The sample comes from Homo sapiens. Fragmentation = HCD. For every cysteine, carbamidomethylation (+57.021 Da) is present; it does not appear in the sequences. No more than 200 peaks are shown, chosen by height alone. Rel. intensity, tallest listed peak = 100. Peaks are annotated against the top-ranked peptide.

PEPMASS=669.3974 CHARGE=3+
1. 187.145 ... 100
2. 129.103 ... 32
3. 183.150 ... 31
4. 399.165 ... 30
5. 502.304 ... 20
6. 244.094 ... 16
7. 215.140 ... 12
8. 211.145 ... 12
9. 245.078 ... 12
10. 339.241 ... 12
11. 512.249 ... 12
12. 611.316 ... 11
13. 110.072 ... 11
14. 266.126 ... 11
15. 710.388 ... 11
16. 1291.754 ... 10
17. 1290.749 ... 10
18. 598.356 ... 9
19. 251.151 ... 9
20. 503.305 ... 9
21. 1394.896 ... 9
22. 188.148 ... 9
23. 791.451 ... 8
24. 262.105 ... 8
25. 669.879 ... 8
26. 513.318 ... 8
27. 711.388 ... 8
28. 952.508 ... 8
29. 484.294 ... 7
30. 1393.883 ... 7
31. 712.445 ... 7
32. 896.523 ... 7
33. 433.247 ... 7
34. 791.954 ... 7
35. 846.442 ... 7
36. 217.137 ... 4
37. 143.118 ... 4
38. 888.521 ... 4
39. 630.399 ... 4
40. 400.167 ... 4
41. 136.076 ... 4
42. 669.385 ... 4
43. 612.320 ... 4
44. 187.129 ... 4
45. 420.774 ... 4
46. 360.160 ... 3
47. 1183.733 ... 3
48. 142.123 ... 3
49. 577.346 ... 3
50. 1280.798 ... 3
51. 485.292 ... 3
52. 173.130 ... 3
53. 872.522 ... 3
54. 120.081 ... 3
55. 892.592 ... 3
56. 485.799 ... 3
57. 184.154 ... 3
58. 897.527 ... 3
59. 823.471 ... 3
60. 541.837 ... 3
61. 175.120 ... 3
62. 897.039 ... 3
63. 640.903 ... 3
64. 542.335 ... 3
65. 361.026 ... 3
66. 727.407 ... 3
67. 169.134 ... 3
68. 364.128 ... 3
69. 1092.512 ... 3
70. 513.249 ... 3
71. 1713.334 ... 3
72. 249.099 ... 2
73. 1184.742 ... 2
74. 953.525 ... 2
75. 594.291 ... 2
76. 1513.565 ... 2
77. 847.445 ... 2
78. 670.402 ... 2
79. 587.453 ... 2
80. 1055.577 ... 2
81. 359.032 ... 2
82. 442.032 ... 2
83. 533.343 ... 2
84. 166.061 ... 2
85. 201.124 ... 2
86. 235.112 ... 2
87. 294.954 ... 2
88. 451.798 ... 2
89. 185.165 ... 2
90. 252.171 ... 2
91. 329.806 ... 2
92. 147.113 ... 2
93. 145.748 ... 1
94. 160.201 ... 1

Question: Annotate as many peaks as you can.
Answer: 262.11: y2 | 399.17: y3 | 512.25: y4 | 611.32: y5 | 710.39: y6 | 823.47: y7 | 952.51: y8 | 1290.75: y11 | 727.41: y12++ | 791.45: y13++ | 896.52: y15++ | 215.14: b2 | 244.09: y2-H2O | 245.08: y2-NH3 | 594.29: y5-NH3 | 187.15: a2 | 183.15: int. IP-CO | 211.15: int. IP | 251.15: int. IH | 266.13: int. HQ | 339.24: int. PIK | 502.30: int. PIKY | 712.45: int. PIKYPL | 110.07: imm(H) | 136.08: imm(Y) | 184.15: int. IP-CO isotope | 188.15: a2 isotope | 400.17: y3 isotope | 503.31: int. PIKY isotope | 513.25: y4 isotope | 612.32: y5 isotope | 711.39: y6 isotope | 791.95: y13++ isotope | 1291.75: y11 isotope

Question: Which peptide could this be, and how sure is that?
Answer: TIPIKYPLKEIVVIHQD
Confidence: 99%